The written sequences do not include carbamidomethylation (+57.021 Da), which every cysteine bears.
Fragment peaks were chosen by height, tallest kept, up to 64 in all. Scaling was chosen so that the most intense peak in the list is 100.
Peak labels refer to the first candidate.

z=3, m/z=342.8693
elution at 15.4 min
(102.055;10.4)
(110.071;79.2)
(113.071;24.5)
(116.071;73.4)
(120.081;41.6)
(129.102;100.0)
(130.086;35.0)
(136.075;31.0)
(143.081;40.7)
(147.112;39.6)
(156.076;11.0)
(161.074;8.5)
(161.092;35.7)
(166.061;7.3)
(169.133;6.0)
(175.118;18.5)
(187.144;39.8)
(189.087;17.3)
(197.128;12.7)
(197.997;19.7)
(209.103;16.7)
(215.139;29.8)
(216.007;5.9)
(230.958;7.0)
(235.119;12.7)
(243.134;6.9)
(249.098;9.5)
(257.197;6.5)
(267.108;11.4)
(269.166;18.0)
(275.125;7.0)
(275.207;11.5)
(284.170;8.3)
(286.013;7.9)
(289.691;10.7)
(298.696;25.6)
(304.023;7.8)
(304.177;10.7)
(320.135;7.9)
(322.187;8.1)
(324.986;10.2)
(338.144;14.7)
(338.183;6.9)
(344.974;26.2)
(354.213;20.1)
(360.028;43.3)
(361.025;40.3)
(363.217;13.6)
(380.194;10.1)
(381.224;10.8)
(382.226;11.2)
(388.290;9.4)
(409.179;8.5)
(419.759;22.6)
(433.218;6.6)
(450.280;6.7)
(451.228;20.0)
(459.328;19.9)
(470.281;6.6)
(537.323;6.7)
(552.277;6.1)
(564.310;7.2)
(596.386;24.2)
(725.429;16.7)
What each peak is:
* 147.11 = y1 +K
* 275.21 = y2 +K
* 388.29 = y3 +L
* 459.33 = y4 +A
* 596.39 = y5 +H
* 298.70 = y5 2+
* 725.43 = y6 +E
* 363.22 = y6 2+
* 419.76 = y7 2+ +L
* 470.28 = y8 2+ +T
* 189.09 = b2 +ST
* 129.10 = y1-H2O
* 130.09 = y1-NH3
* 257.20 = y2-H2O
* 354.21 = y6-H2O 2+
* 161.09 = a2
* 320.14 = int. EHA-H2O
* 322.19 = int. HAL
* 338.14 = int. EHA
* 380.19 = int. LEH
* 450.28 = int. HALK
* 451.23 = int. LEHA
* 102.06 = imm E
* 110.07 = imm H
First choice: STLEHALKK
Chance of being right: 0.99
Lower-ranked matches: n/a
Chemical formula: C45H79N13O14; Calculated monoisotopic mass: 1025.5869 Da; Error: -0.8 ppm; Share of listed intensity explained: 45%; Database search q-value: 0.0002; Protein: Outer envelope pore protein 16-1, chloroplastic (OEP161, Q9ZV24); Protein positions: 61-69; Organism: Arabidopsis thaliana

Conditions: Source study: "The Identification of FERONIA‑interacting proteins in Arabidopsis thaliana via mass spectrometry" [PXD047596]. Sample: Arabidopsis thaliana. The protein sample was treated with trypsin for digestion. The instrument in this experiment was Q Exactive HF-X; ions were fragmented by HCD.